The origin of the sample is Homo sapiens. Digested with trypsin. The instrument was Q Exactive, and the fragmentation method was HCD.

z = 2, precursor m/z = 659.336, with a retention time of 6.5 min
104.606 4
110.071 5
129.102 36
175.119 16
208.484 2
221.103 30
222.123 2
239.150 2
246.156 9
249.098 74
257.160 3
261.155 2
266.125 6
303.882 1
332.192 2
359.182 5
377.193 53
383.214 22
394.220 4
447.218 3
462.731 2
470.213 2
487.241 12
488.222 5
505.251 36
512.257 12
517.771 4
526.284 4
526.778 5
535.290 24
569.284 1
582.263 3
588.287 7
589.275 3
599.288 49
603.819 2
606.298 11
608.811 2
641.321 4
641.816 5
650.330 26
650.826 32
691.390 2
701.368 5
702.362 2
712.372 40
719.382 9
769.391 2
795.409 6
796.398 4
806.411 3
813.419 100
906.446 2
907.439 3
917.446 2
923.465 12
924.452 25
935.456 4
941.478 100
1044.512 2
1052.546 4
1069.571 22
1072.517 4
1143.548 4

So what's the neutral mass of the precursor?
Neutral mass: 1316.657 Da; formula: (m/z − 1.00728) × 2.

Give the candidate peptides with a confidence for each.
[Gln->pyro-Glu]-QHKQTLSEHAR - confident

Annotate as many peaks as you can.
  110.07 immonium H
  175.12 y1
  221.10 a2
  246.16 y2
  249.10 b2
  257.16 int(KQ)
  359.18 b3-H2O
  377.19 b3
  383.21 y3
  394.22 int(HKQ)
  462.73 y8-NH3++
  487.24 b4-H2O
  488.22 b4-NH3
  505.25 b4
  512.26 y4
  526.28 y9-H2O++
  526.78 y9-NH3++
  535.29 y9++
  582.26 y5-NH3
  588.29 b5-H2O
  589.28 b5-NH3
  599.29 y5
  603.82 y10++
  606.30 b5
  650.33 prec-H2O++
  650.83 prec-NH3++
  691.39 a6
  701.37 b6-H2O
  702.36 b6-NH3
  712.37 y6
  719.38 b6
  795.41 y7-H2O
  796.40 y7-NH3
  806.41 b7
  813.42 y7
  917.45 b8-H2O
  923.47 y8-H2O
  924.45 y8-NH3
  935.46 b8
  941.48 y8
  1052.55 y9-NH3
  1069.57 y9
  1072.52 b9
  1143.55 b10

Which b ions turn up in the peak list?
b2, b3, b4, b5, b6, b7, b8, b9 and b10.

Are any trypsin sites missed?
The count is 1, after K3.